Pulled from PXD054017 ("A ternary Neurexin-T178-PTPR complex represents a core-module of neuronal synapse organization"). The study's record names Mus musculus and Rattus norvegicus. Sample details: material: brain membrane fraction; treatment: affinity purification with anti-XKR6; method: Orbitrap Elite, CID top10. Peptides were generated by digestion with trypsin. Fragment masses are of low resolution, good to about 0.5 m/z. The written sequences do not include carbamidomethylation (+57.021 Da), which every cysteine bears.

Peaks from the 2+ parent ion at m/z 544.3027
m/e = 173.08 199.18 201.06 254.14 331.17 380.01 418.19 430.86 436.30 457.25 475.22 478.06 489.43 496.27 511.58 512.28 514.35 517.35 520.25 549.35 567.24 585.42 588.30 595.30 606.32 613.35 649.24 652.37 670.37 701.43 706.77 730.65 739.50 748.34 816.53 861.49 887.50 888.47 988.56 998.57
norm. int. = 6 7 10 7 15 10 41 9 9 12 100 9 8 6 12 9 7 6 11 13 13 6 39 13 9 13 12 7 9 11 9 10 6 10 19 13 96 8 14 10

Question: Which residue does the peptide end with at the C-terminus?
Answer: Lysine (K).

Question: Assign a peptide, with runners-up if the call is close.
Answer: VTAS(+27.99)LLGSPSK
Posterior probability: 90%
Not ruled out: nothing close

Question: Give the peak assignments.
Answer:
y3	331.17
y4	418.19
y5	475.22
y6	588.30
y7	701.43
y8	816.53
y9	887.50
y10	988.56
b2	201.06
b6	613.35
b7	670.37
y5-H2O	457.25
b3-H2O	254.14
b6-H2O	595.30
b7-H2O	652.37
b8-H2O	739.50
a2	173.08
a6	585.42
y9+i	888.47

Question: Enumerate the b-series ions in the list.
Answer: b2, b6 and b7.

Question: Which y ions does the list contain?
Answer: y3, y4, y5, y6, y7, y8, y9 and y10.

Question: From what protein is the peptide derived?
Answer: Serine/threonine-protein kinase MRCK beta (Cdc42bpb, Q7TT50, Mus musculus), residues 1179 to 1189 (other genes whose proteins hold it: 1).

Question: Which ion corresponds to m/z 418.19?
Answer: The ion observed at m/z 418.19 is y4. It represents the last 4 residues (SPSK), charge 1+.